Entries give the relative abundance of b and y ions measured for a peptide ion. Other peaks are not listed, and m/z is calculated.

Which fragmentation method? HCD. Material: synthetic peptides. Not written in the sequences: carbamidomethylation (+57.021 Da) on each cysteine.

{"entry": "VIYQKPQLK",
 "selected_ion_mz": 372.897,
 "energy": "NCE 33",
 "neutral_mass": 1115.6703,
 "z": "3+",
 "mzs": [147.113, 213.160, 260.197, 371.235, 388.255, 452.766, 485.308, 613.403, 741.462, 904.525],
 "intensities": [42, 8, 23, 12, 6, 9, 100, 44, 12, 8],
 "label": ["y1", "b2", "y2", "y6++", "y3", "y7++", "y4", "y5", "y6", "y7"]}

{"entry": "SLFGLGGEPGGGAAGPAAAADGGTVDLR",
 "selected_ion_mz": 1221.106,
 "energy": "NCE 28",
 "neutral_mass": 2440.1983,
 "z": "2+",
 "mzs": [175.119, 288.203, 403.230, 405.213, 518.297, 575.319, 632.340, 717.389, 761.383, 832.416, 840.919, 903.453, 915.457, 933.951, 962.461, 974.490, 1019.003, 1045.527, 1047.514, 1100.537, 1121.048, 1171.574, 1213.617, 1228.596, 1270.639, 1341.676, 1412.713, 1467.723, 1469.734, 1526.756, 1680.830, 1923.916],
 "intensities": [8, 26, 10, 10, 10, 6, 7, 39, 43, 22, 86, 21, 7, 6, 12, 28, 9, 16, 14, 14, 13, 11, 28, 9, 42, 33, 11, 8, 13, 10, 100, 8],
 "label": ["y1", "y2", "y3", "b4", "b5", "b6", "b7", "y7", "b8", "y8", "y20++", "y9", "b10", "y22++", "y23++", "y10", "y24++", "y11", "y25++", "b13", "y26++", "b14", "y13", "b15", "y14", "y15", "y16", "b18", "y17", "y18", "y20", "y23"]}

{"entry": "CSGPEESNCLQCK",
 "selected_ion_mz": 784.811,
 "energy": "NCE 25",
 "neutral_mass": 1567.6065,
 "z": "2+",
 "mzs": [147.113, 248.070, 305.091, 307.143, 435.202, 531.187, 548.286, 632.768, 660.229, 661.279, 704.795, 708.317, 747.261, 822.360, 861.304, 909.392, 1021.335, 1038.434, 1134.419, 1167.477, 1262.478, 1264.530, 1321.551, 1408.583, 1422.508],
 "intensities": [7, 24, 22, 39, 22, 12, 11, 54, 17, 100, 17, 16, 7, 23, 5, 64, 4, 36, 8, 6, 12, 38, 40, 3, 4],
 "label": ["y1", "b2", "b3", "y2", "y3", "b5", "y4", "y10++", "b6", "y11++", "y12++", "y5", "b7", "y6", "b8", "y7", "b9", "y8", "b10", "y9", "b11", "y10", "y11", "y12", "b12"]}

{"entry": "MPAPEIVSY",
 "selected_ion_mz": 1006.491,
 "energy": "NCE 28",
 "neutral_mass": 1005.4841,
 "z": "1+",
 "mzs": [182.081, 229.101, 269.113, 300.138, 397.190, 481.266, 610.308, 639.317, 707.361, 738.385, 778.398, 825.417, 875.451],
 "intensities": [1, 10, 7, 25, 7, 5, 1, 100, 91, 86, 10, 19, 14],
 "label": ["y1", "b2", "y2", "b3", "b4", "y4", "y5", "b6", "y6", "b7", "y7", "b8", "y8"]}

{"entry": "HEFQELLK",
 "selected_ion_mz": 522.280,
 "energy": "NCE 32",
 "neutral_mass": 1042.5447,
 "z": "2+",
 "mzs": [147.113, 260.197, 267.109, 336.143, 373.281, 414.177, 542.236, 671.278, 777.451, 784.362, 897.446, 906.493],
 "intensities": [100, 44, 71, 42, 15, 6, 19, 64, 47, 59, 19, 45],
 "label": ["y1", "y2", "b2", "b5++", "y3", "b3", "b4", "b5", "y6", "b6", "b7", "y7"]}

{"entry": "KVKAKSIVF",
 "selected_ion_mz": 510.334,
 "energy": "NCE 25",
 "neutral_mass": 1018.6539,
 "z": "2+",
 "mzs": [166.086, 228.171, 265.155, 356.266, 378.261, 396.753, 427.795, 446.287, 555.398, 664.403, 755.514, 792.498, 854.582, 891.566],
 "intensities": [18, 8, 19, 2, 4, 4, 100, 3, 3, 6, 15, 23, 6, 15],
 "label": ["y1", "b2", "y2", "b3", "b7++", "y7++", "b8++", "y8++", "b5", "y6", "b7", "y7", "b8", "y8"]}

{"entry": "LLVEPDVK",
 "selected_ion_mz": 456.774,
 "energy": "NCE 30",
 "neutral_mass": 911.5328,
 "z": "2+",
 "mzs": [147.113, 227.175, 246.181, 326.244, 343.690, 361.208, 455.286, 458.261, 587.304, 686.372, 799.456],
 "intensities": [8, 48, 32, 3, 1, 4, 1, 100, 19, 90, 21],
 "label": ["y1", "b2", "y2", "b3", "y6++", "y3", "b4", "y4", "y5", "y6", "y7"]}

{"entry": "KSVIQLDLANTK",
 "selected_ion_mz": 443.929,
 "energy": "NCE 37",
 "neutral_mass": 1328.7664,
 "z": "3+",
 "mzs": [147.113, 214.647, 216.134, 248.160, 278.676, 315.203, 362.203, 428.287, 433.241, 546.325, 556.345, 661.352, 669.429, 774.436, 784.456],
 "intensities": [32, 4, 15, 68, 3, 60, 61, 92, 100, 64, 33, 67, 3, 16, 12],
 "label": ["y1", "b4++", "b2", "y2", "b5++", "b3", "y3", "b4", "y4", "y5", "b5", "y6", "b6", "y7", "b7"]}

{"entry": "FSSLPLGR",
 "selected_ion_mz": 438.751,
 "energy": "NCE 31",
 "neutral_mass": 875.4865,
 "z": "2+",
 "mzs": [175.119, 221.642, 232.140, 235.108, 278.184, 322.140, 345.224, 442.277, 555.361, 642.393, 729.425],
 "intensities": [9, 18, 4, 14, 1, 4, 4, 100, 13, 70, 42],
 "label": ["y1", "y4++", "y2", "b2", "y5++", "b3", "y3", "y4", "y5", "y6", "y7"]}

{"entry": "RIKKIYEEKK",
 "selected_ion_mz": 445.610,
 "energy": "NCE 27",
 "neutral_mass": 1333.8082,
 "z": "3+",
 "mzs": [147.113, 263.695, 275.208, 320.237, 398.287, 401.769, 405.224, 466.290, 469.271, 526.382, 530.811, 533.293, 594.859, 696.356, 809.440],
 "intensities": [43, 58, 29, 83, 20, 24, 15, 25, 15, 39, 69, 18, 100, 75, 20],
 "label": ["y1", "b4++", "y2", "b5++", "b3", "b6++", "y6++", "b7++", "y7++", "b4", "b8++", "y4", "b9++", "y5", "y6"]}

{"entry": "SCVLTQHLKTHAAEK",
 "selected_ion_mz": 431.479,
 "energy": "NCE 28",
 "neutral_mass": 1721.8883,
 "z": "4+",
 "mzs": [147.113, 248.070, 276.155, 278.148, 328.672, 345.530, 347.138, 347.193, 392.719, 413.697, 418.230, 421.898, 449.261, 459.593, 492.616, 517.791, 526.268, 545.959, 555.289, 561.270, 581.820, 632.344, 656.336, 688.886, 738.420, 784.431, 897.515, 1034.574],
 "intensities": [25, 47, 4, 4, 2, 4, 7, 5, 3, 2, 9, 20, 6, 61, 42, 32, 2, 9, 5, 2, 12, 100, 10, 59, 12, 10, 5, 5],
 "label": ["y1", "b2", "y2", "y5++", "y6++", "y9+++", "b3", "y3", "y7++", "b7++", "y4", "y11+++", "y8++", "y12+++", "y13+++", "y9++", "b14+++", "y14+++", "y5", "b5", "y10++", "y11++", "y6", "y12++", "y13++", "y7", "y8", "y9"]}

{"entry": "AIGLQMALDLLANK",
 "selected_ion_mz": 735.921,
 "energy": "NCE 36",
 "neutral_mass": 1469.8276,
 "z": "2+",
 "mzs": [147.113, 185.128, 242.150, 261.156, 332.193, 355.234, 429.258, 445.277, 483.293, 558.361, 614.333, 673.388, 685.370, 700.403, 786.472, 798.454, 857.509, 913.481, 988.550, 1026.565, 1116.608, 1229.692, 1286.714],
 "intensities": [9, 48, 100, 28, 37, 8, 1, 28, 3, 22, 4, 20, 1, 1, 18, 1, 26, 2, 25, 1, 8, 1, 7],
 "label": ["y1", "b2", "b3", "y2", "y3", "b4", "y8++", "y4", "b5", "y5", "b6", "y6", "b7", "y13++", "y7", "b8", "y8", "b9", "y9", "b10", "y10", "y11", "y12"]}